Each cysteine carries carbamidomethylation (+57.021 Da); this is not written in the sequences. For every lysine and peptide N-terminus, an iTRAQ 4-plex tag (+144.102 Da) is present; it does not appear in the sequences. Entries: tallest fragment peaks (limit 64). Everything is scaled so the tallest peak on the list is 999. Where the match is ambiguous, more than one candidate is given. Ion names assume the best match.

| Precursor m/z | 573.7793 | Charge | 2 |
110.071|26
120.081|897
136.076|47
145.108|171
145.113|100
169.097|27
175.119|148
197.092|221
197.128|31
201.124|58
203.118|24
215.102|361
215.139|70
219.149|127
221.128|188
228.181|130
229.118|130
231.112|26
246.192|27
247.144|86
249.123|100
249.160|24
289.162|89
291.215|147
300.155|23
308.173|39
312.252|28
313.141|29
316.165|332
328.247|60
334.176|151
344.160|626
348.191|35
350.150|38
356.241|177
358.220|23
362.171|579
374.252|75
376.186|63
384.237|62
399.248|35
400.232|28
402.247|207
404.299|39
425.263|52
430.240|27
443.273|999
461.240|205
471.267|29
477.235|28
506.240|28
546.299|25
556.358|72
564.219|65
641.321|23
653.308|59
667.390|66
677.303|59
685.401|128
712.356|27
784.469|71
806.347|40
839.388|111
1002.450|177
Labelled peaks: y1 +R (175.119) | y4 +AME (506.240) | y5 +F (653.308) | y6 +W (839.388) | b1 +Y (308.173) | b3 +WF (641.321) | b4 +A (712.356) | imm. F (120.081) | imm. Y (136.076) | tag ion (145.108)
Interpretation: YWFAMER
How sure: confident
Lower-ranked matches: -
PTMs: only the fixed ones; Precursor error: -0.8 ppm; Explained intensity: 19%; Cleavages seen: 5 of 6; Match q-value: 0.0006; Protein: V-type proton ATPase subunit S1 (Atp6ap1, Q9R1Q9); Protein's organism: Mus musculus; Stretches of unproven order: M5-E6

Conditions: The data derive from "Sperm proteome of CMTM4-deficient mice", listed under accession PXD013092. Material from Mus musculus was analysed. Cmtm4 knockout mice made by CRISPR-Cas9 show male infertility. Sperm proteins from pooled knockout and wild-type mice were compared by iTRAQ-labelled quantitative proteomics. Recorded for this sample: material: sperm; itraq mix: Cmtm4 knockout and wild type. The digesting enzyme was trypsin. Instrument = Q Exactive.